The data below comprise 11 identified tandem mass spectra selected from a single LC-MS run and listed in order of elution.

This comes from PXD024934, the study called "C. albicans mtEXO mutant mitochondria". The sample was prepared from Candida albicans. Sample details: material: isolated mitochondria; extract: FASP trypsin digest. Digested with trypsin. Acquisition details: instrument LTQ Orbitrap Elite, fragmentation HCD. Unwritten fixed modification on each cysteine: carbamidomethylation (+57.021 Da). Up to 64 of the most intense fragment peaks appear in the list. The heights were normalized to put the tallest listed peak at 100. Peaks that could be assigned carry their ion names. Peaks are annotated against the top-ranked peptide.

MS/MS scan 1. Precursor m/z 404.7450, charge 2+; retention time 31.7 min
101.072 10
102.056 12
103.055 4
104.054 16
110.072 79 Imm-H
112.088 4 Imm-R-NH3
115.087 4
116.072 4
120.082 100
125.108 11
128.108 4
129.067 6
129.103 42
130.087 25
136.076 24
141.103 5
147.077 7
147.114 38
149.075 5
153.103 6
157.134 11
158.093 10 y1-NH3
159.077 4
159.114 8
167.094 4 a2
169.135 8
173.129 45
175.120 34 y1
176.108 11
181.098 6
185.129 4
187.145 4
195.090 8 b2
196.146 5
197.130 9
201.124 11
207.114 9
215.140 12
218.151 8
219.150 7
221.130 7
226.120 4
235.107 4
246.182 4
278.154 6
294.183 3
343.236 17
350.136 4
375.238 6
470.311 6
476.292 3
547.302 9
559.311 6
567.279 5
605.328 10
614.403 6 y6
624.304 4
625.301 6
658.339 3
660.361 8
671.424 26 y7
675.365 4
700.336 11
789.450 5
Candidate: HGGILGVR (0.90)

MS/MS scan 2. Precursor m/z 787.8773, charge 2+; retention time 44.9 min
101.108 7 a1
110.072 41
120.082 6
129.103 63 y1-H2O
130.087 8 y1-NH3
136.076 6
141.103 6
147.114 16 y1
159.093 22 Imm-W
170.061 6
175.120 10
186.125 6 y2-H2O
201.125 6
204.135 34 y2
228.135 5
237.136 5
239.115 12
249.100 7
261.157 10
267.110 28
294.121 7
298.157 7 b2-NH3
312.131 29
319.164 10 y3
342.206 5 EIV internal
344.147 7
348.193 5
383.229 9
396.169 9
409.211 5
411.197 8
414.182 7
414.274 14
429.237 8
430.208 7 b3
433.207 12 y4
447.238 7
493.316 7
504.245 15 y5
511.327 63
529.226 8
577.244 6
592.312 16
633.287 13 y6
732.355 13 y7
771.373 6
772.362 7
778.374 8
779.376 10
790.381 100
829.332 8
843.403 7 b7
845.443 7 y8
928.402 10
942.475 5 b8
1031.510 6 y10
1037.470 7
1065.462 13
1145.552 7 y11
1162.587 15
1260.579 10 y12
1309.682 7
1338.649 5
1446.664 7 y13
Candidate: KWDNGEIVEANDGK (0.99)

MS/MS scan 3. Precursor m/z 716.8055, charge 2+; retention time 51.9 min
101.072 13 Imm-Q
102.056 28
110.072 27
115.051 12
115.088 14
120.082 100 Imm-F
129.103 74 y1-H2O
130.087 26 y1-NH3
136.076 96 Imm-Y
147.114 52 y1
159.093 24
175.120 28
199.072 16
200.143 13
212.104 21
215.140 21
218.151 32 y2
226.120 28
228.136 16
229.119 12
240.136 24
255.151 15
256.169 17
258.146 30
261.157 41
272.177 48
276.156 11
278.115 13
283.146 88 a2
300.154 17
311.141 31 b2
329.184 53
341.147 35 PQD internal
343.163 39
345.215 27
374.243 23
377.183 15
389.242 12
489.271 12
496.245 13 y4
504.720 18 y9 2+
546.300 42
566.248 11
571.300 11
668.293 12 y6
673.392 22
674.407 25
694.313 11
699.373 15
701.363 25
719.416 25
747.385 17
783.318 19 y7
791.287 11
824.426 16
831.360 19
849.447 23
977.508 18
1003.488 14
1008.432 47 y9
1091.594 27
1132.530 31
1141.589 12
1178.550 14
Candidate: FYNPQDGDYDAK (0.99)
Further peaks fit a co-eluting peptide: WIESTNPQVSDR [z=2] - 175.12 is y1, 377.18 is y3, 701.36 is y6, 1003.49 is y9, 1132.53 is y10

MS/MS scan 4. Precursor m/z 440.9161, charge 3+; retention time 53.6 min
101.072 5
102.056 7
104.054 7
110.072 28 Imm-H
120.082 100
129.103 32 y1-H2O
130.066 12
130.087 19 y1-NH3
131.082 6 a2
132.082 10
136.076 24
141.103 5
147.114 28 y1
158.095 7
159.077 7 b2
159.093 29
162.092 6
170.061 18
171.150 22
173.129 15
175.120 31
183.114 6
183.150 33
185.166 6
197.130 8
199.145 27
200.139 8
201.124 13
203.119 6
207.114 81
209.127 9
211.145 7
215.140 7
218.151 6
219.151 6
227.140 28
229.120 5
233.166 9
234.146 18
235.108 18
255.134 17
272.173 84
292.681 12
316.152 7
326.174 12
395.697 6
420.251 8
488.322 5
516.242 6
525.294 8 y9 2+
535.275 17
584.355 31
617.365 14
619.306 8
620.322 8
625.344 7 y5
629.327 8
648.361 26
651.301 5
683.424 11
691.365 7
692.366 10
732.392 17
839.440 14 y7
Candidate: ASIPIDVHNNIK (0.90)

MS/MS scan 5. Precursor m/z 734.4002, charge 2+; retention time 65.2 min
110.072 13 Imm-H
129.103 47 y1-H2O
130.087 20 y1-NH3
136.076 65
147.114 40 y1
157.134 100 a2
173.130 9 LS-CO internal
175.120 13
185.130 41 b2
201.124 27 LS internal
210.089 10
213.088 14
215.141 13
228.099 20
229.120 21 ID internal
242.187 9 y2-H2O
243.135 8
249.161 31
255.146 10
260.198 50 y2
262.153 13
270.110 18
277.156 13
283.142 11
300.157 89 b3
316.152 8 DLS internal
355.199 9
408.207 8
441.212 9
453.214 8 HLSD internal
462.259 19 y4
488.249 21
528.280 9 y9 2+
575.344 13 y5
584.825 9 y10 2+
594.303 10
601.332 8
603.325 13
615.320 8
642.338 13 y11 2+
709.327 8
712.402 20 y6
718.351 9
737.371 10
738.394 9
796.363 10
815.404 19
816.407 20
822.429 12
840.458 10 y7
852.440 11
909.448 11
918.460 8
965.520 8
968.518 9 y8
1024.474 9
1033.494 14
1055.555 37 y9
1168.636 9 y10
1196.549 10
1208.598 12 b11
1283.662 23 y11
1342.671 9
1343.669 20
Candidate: AIDLSQQHLSDLK (0.99)
Further peaks fit a co-eluting peptide: GSTVGPDLKPTEVTPDNINSR [z=3] - 175.12 is y1, 262.15 is y2, 603.33 is y5, 718.35 is y6, 815.40 is y7, 1342.67 is y12

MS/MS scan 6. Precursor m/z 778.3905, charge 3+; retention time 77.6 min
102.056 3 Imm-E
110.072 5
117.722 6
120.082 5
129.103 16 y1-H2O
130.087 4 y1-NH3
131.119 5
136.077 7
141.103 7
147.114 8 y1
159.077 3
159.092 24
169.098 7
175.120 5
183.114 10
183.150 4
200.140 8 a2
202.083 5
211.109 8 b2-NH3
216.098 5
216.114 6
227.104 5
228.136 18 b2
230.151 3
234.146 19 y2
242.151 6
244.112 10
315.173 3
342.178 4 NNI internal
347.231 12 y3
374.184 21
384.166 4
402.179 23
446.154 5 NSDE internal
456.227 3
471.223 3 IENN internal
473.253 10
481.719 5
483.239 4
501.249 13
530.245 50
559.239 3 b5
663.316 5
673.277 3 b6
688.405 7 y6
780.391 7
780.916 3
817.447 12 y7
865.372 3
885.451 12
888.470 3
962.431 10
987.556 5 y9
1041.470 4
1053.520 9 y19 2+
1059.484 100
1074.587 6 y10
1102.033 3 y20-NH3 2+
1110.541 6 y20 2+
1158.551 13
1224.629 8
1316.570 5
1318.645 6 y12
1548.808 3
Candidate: INSDENITKDESGIENNIISK (0.99)

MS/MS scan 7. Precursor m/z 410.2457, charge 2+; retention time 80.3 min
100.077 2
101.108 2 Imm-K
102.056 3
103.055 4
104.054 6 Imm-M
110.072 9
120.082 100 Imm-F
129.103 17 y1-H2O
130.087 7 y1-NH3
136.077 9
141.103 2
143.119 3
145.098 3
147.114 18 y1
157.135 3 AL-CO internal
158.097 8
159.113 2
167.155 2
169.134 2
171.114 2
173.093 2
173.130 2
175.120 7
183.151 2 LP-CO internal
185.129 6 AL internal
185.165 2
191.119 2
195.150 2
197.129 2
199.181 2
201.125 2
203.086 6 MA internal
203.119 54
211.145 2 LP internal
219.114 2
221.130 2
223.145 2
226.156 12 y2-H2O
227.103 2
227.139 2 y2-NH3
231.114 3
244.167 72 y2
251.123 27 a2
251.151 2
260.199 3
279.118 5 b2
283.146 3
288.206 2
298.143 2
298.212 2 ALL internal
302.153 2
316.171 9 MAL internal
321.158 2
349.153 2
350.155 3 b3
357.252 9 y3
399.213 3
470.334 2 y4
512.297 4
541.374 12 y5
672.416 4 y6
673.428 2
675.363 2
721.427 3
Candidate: FMALLPK (0.99)

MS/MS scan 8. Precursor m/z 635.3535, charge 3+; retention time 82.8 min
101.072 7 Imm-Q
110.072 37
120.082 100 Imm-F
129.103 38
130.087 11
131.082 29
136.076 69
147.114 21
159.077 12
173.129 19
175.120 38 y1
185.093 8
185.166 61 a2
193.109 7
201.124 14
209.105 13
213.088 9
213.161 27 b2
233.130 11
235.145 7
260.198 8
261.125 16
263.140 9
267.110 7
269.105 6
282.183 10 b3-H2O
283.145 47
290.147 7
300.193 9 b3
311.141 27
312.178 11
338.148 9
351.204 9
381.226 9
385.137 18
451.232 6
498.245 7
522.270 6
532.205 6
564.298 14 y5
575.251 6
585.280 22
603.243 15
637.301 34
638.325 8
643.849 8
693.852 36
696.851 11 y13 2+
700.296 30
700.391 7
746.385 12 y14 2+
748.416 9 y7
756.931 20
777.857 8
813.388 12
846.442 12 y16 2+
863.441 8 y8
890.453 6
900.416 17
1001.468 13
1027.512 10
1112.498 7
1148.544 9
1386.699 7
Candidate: LVSIVGTQDKDLAGGFQR (0.90)

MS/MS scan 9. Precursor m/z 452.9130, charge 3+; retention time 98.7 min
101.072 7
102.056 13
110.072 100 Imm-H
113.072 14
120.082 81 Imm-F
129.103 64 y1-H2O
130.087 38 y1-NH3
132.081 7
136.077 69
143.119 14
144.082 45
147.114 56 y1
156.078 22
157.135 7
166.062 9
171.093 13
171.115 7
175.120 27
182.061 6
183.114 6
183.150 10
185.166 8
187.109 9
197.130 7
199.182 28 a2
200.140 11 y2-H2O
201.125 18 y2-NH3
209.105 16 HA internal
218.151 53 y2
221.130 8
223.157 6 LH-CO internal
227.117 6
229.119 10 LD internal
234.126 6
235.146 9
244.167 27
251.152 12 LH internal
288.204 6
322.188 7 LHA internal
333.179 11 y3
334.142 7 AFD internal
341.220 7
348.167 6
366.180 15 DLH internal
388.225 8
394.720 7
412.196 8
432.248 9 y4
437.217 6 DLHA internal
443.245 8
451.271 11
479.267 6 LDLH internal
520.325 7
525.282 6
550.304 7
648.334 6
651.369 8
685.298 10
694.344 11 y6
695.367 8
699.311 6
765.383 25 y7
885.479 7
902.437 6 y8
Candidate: ILDLHAFDVDAK (0.99)

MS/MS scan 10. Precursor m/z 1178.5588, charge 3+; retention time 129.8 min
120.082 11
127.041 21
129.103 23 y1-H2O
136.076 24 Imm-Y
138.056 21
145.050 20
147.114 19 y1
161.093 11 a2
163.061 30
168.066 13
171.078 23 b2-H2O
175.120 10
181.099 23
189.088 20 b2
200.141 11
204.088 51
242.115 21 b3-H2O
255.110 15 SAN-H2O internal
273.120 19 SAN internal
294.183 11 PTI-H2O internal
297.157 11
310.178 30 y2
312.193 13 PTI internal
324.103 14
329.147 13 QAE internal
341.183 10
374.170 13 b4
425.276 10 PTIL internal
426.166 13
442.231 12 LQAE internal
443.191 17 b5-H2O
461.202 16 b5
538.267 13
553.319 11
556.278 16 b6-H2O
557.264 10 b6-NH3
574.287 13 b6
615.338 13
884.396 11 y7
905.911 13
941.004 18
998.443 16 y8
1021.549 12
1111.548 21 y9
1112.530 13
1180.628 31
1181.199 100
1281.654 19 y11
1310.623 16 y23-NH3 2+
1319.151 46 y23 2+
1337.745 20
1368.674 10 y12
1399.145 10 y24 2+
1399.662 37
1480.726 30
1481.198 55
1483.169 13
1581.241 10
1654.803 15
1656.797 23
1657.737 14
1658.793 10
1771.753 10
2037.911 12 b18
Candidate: TSANSIYCPTILQAELDCQSGILNSEDKDYK (0.99)

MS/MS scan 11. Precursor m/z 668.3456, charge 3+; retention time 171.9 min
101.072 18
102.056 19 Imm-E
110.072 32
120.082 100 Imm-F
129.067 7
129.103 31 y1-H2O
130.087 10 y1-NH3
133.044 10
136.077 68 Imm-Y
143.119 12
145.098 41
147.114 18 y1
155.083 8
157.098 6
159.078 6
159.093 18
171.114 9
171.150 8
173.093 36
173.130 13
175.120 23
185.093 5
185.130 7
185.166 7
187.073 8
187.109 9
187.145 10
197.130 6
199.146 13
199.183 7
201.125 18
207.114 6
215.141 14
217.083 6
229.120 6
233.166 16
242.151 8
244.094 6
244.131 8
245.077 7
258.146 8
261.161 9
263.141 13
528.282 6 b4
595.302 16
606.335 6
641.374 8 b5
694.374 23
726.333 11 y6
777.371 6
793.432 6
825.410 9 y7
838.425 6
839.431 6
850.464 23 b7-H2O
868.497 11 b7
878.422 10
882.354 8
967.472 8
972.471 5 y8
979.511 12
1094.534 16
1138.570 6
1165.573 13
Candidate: IREEILNYFVTDESFK (0.90)